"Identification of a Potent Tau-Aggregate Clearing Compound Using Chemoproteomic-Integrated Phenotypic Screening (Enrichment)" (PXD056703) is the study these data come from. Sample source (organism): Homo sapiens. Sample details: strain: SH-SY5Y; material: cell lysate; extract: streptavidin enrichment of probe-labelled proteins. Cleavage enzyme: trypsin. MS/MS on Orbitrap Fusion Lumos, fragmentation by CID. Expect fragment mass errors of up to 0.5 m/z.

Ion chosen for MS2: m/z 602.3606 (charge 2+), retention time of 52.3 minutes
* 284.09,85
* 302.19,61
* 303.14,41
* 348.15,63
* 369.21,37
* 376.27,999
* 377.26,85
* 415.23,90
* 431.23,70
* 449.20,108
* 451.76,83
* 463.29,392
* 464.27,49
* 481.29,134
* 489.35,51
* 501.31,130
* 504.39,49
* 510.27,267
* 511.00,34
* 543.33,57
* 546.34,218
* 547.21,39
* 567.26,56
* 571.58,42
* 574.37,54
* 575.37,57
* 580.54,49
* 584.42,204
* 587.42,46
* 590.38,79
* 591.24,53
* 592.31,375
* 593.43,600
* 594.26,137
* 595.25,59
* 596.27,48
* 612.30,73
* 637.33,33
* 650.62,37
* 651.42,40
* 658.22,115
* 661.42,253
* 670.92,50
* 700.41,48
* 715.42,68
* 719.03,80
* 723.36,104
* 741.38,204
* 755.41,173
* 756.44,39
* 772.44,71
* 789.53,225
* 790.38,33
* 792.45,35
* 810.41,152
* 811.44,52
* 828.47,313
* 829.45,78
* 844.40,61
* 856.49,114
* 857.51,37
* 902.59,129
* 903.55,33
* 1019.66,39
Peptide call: TTVIQDGIK(tmt)
ID confidence: almost certain, 99%
Not ruled out: none in contention
Formula: C50[13C]4H95N12[15N]O17 | Theoretical neutral mass: 1202.7073 Da | Bond coverage: 7 of 8 | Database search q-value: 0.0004 | Organism: Homo sapiens | Stretches of unproven order: none
Ions assigned:
  376.27 y1
  593.43 p-18^2+
  828.47 b8
  661.42 y4
  789.53 y5
  546.34 y3
  810.41 b8-18
  501.31 y7^2+
  902.59 y6
  658.22 b6
  415.23 b4
  377.26 y1 M+1
  284.09 b3-18
  451.76 y6^2+
  829.45 b8 M+1
  772.44 y5-17
  715.42 b7
  302.19 b3
  543.33 b5
  489.35 y2
  547.21 y3 M+1
  790.38 y5 M+1
  903.55 y6 M+1